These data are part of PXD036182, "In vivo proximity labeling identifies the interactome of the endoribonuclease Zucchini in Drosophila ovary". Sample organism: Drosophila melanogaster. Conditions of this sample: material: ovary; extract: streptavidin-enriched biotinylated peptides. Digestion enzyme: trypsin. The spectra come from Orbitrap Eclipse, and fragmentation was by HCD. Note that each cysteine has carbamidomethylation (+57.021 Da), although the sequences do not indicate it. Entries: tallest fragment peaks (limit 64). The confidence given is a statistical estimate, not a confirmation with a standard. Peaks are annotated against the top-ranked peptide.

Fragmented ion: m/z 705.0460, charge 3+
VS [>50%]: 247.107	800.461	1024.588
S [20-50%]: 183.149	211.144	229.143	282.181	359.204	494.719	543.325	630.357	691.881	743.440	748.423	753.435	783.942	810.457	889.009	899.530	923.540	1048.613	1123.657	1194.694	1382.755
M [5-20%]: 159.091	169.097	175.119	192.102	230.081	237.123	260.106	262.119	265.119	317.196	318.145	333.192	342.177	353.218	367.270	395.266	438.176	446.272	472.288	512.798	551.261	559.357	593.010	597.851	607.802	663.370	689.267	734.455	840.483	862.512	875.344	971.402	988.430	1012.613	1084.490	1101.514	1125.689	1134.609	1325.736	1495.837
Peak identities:
y1 +R: 175.12
y3 +PS: 359.20
y4 +L: 472.29
y5 +A: 543.33
y6 +S: 630.36
y7 +I: 743.44
y8 +G: 800.46
y9 +V: 899.53
y10 +L: 1012.61
y11 +L: 1125.69
b6: 689.27
b7 +W: 875.34
b8 +L: 988.43
b9 +L: 1101.51
y3-NH3: 342.18
b8-NH3: 971.40
b9-NH3: 1084.49
internal ALP: 282.18
immonium W: 159.09
Putative peptide: CNASQQWLLLVGISALPSR, probability 99%
Molecular formula: C93H153N27O27S | Calculated monoisotopic mass: 2112.1150 Da | Intensity explained: 35% | Protein match: Clathrin heavy chain (Chc, P29742) | Taxon: Drosophila melanogaster